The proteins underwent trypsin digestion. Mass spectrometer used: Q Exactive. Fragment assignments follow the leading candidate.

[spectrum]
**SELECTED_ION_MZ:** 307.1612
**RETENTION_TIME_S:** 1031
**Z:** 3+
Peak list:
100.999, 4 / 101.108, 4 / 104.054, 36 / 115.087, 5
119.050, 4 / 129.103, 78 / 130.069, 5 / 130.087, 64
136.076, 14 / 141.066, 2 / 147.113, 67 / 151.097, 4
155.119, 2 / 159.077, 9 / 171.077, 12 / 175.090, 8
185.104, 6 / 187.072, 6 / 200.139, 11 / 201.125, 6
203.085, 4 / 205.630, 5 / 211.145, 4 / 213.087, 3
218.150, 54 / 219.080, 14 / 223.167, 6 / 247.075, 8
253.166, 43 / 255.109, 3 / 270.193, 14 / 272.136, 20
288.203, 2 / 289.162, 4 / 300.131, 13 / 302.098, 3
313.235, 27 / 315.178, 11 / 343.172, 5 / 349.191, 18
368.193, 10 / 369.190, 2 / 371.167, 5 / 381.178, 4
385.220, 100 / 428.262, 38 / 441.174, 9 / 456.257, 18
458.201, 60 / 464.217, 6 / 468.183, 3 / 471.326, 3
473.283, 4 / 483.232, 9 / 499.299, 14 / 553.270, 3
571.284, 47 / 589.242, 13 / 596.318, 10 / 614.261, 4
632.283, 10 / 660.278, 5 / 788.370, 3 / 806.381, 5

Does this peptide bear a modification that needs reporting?
None to report.

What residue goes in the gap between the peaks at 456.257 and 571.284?
The gap comes to 115.027. The residue that fits is aspartate (D), residue mass 115.027.

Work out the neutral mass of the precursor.
From (m/z − 1.00728) × 3 we get 918.462 Da.

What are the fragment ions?
b3 385.220
y1-H2O 129.103
y1 147.113
y1-NH3 130.087
internal RDAD 458.201
y2 218.150
b5 571.284
b2-NH3 253.166
a4 428.262
immonium M 104.054
internal RD 272.136
y3 349.191
b4 456.257
internal DM-CO 219.080
b2 270.193
y2-H2O 200.139
b3-NH3 368.193
internal DA-CO 159.077
internal MA-CO 175.090
internal DM 247.075
y4 464.217
y2-NH3 201.125
internal DA 187.072
internal RDA 343.172
y7 806.381
immonium K 101.108
internal MA 203.085
y7-H2O 788.370
b5-H2O 553.270
internal DAD 302.098

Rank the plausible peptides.
#1 IRDADMAK - very high

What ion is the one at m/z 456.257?
At m/z 456.257: b4, corresponding to the first 4 residues (IRDA), charge 1+.